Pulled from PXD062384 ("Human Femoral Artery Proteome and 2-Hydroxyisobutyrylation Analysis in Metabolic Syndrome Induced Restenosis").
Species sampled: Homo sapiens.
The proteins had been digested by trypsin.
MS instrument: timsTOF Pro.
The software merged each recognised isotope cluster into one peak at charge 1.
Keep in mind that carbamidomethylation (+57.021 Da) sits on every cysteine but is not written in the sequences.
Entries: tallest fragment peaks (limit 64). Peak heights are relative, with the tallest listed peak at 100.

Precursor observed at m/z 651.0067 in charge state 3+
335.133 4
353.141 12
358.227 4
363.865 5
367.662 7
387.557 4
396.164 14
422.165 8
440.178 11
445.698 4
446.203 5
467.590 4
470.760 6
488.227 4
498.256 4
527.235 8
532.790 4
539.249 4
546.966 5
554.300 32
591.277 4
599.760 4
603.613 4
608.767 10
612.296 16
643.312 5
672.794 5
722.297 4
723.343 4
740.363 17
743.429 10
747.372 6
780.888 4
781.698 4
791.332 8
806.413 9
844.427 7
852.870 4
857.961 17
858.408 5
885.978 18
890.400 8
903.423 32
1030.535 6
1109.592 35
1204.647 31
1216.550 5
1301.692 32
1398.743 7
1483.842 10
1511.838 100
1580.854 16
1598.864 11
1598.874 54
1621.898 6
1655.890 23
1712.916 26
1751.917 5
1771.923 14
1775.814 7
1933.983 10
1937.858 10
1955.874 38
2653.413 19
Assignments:
353.141  y4
440.178  y5 +S
747.372  y8 +PPI
844.427  y9 +P
554.300  b10^2
1204.647  b11 +P
1301.692  b12 +P
1398.743  b13 +P
1511.838  b14 +I
1598.864  b15 +S
1655.890  b16 +G
1712.916  b17 +G
335.133  y4-H2O
422.165  y5-H2O
1580.854  b15-H2O
1751.917  b18-H2O
1483.842  a14
Match: REEAPSLRPAPPPISGGGY (80%) / something else (20%)
Precursor neutral mass: 1949.998 Da